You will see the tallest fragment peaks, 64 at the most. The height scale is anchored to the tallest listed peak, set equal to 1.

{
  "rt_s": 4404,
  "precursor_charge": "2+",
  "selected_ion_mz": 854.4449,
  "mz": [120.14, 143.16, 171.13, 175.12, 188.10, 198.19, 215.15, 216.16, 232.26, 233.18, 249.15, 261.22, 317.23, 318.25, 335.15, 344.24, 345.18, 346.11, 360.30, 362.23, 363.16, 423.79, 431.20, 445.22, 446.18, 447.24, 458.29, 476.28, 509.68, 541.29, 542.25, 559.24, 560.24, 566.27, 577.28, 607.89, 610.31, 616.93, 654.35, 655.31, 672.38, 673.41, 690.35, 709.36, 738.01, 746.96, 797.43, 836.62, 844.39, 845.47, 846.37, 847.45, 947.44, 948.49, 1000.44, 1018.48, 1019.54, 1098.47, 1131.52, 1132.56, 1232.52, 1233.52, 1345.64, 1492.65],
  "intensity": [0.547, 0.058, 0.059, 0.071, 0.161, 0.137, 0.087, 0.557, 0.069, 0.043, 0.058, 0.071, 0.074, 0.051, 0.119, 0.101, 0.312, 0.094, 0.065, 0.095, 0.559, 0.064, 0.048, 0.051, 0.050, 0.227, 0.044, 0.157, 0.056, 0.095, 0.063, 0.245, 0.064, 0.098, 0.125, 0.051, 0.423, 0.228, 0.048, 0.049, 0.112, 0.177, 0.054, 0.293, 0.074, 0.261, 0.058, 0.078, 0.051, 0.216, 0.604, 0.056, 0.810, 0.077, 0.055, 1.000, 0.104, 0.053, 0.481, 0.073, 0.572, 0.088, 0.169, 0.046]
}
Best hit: NTFLTLATHVYSQGR, 99%
Chemical formula: C76H118N22O23; Precursor error: +0.7 ppm; Explained intensity: 87%; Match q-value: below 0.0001; Taxon: Salmonella phage; Order taken from the database: none
Fragment ions: 175.12 = y1, 232.26 = y2, 360.30 = y3, 447.24 = y4, 610.31 = y5, 709.36 = y6, 846.37 = y7, 423.79 = y7(2+), 947.44 = y8, 1018.48 = y9, 509.68 = y9(2+), 1131.52 = y10, 566.27 = y10(2+), 1232.52 = y11, 616.93 = y11(2+), 1345.64 = y12, 1492.65 = y13, 746.96 = y13(2+), 797.43 = y14(2+), 216.16 = b2, 363.16 = b3, 476.28 = b4, 577.28 = b5, 690.35 = b6, 1098.47 = b10, 215.15 = y2-17, 1000.44 = y9-18, 607.89 = y11-18(2+), 738.01 = y13-18(2+), 198.19 = b2-18, 345.18 = b3-18, 458.29 = b4-18, 559.24 = b5-18, 672.38 = b6-18, 844.39 = b8-18, 188.10 = a2, 335.15 = a3, 673.41 = b6-17 or y12(2+), 120.14 = F immonium, 847.45 = y7 M+1, 948.49 = y8 M+1, 1019.54 = y9 M+1, 1132.56 = y10 M+1, 1233.52 = y11 M+1

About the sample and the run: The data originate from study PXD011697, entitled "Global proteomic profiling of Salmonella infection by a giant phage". Source organism: Salmonella phage SPN3US. The sample: material: cells; medium: M9CA medium with glucose. The digest was prepared with trypsin. Which instrument? Orbitrap Fusion Lumos. The fragment scans are low resolution (about ±0.5 m/z).